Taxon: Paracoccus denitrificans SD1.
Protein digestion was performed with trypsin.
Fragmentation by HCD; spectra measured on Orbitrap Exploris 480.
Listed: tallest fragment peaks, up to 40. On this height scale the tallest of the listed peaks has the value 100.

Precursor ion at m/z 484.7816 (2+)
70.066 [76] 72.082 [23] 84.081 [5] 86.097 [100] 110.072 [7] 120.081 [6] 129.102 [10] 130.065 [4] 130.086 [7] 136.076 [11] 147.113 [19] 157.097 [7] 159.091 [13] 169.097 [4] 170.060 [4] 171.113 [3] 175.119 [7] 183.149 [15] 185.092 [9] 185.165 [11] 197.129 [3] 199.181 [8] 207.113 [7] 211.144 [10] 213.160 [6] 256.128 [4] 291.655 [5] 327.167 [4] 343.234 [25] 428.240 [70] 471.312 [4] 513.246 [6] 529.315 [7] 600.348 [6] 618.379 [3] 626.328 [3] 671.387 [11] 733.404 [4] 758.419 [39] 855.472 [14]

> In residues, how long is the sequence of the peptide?
The peptide is 9 residues long.

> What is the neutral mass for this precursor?
The neutral mass is 967.549 Da, from (m/z − 1.00728) × 2.

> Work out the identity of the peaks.
70.066 is immonium P, 72.082 is immonium V, 84.081 is immonium K-NH3, 86.097 is immonium L/I, 129.102 is y_1-H2O, 130.086 is y_1-NH3, 147.113 is y_1, 157.097 is internal PS-CO, 159.091 is immonium W, 183.149 is a_2, 185.092 is internal PS, 197.129 is internal PV, 211.144 is b_2, 256.128 is internal PSA, 327.167 is internal PSAA, 343.234 is y_3, 428.240 is y_8++, 513.246 is internal PSAAW, 529.315 is y_4, 600.348 is y_5, 626.328 is b_6, 671.387 is y_6, 758.419 is y_7, 855.472 is y_8

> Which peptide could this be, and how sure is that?
LPSAAWPVK (0.99)

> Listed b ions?
b2 and b6.

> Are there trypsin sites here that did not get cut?
The peptide contains none.

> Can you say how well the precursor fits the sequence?
The expected m/z is 484.7818, making the error -0.5 ppm.